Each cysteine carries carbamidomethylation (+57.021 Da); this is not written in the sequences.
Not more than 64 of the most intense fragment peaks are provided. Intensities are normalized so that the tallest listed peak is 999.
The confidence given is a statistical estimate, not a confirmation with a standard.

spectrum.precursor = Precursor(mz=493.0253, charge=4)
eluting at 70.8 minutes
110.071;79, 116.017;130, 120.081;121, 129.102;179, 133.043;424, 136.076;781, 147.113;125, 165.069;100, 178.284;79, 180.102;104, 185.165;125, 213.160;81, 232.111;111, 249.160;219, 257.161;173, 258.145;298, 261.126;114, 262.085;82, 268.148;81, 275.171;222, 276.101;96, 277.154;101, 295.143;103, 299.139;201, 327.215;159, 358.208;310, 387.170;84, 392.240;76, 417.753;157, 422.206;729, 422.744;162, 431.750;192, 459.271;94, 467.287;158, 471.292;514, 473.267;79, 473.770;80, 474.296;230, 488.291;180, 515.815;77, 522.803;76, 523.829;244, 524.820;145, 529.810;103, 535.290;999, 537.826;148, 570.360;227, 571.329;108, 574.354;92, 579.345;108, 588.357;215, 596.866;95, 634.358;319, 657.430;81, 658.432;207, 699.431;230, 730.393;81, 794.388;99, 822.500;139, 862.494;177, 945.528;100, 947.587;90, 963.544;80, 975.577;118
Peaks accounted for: 147.113 = y1 | 275.171 = y2 | 422.206 = y3 | 535.290 = y4 | 268.148 = y4(2+) | 634.358 = y5 | 794.388 = y6 | 327.215 = b3 | 571.329 = b5 | 699.431 = b6 | 862.494 = b7 | 431.750 = b7(2+) | 975.577 = b8 | 488.291 = b8(2+) | 537.826 = b9(2+) | 129.102 = y1-H2O | 257.161 = y2-H2O | 258.145 = y2-NH3 | 358.208 = y3-CH4SO | 471.292 = y4-CH4SO | 570.360 = y5-CH4SO | 730.393 = y6-CH4SO | 422.744 = b7-H2O(2+) | 579.345 = b10-H2O(2+) | 947.587 = a8 | 185.165 = int IV-CO | 213.160 = int IV | 249.160 = int YI-CO | 261.126 = int IM[+15.9949] | 262.085 = int TC | 276.101 = int M[+15.9949]Q | 277.154 = int YI | 120.081 = Imm-F | 133.043 = Imm-C(cam) | 136.076 = Imm-Y
Leading candidate: LGRPFKYIVTCVIM[+15.9949]QK (firm)
Modified residues: oxidation on M14; Formula: C90H149N23O22S2; Precursor mass error: +1.6 ppm; Share of listed intensity explained: 70%; Backbone bonds with an ion: 12 of 15; Stretches of unproven order: L1-R3, P4-F5

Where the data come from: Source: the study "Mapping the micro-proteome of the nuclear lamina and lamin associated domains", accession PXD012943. The sample analysed here came from Mus musculus. Protein digestion was performed with trypsin. Instrument: LTQ Orbitrap; fragmentation: HCD.